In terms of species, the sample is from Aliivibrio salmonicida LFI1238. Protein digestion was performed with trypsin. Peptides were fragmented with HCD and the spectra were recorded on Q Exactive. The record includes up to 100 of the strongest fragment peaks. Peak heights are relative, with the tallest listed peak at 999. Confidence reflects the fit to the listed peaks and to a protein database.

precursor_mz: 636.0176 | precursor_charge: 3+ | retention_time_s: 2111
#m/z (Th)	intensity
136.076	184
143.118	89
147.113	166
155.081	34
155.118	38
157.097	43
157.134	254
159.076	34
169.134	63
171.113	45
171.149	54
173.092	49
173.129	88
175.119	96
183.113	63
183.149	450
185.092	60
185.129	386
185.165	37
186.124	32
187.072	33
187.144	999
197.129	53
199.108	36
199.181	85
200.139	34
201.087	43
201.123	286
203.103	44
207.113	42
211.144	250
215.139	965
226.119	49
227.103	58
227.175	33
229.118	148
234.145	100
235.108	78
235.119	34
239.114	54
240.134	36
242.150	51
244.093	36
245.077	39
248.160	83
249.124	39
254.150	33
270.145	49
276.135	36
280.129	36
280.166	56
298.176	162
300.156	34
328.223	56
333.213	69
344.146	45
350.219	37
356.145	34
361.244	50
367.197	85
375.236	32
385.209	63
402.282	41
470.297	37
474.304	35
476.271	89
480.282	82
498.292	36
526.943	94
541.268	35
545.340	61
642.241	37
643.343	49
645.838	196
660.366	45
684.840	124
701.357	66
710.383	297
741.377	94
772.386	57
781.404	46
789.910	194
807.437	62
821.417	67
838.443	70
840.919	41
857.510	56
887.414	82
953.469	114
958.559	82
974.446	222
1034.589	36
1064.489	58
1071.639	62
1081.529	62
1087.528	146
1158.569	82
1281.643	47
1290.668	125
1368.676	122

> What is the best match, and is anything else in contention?
TLIPLSSLQDQPHDLTK
Certainty: 99%

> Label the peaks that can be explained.
147.113: y_1; 248.160: y_2; 361.244: y_3; 476.271: y_4; 710.383: y_6; 838.443: y_7; 953.469: y_8; 1081.529: y_9; 541.268: y_9(2+); 1281.643: y_11; 1368.676: y_12; 684.840: y_12(2+); 741.377: y_13(2+); 789.910: y_14(2+); 526.943: y_14(3+); 215.139: b_2; 328.223: b_3; 821.417: y_7-NH3; 781.404: y_14-NH3(2+); 197.129: b_2-H2O; 187.144: a_2; 280.166: internal PLS-H2O; 298.176: internal PLS; 385.209: internal PLSS; 498.292: internal PLSSL
Likely co-fragmented peptide: VEDFQPEEKFDAVLSR, charge 3, m/z 636.98; its peaks: 175.119: y_1; 229.118: b_2; 344.146: b_3; 375.236: y_3; 474.304: y_4; 545.340: y_5; 660.366: y_6; 807.437: y_7; 1290.668: y_11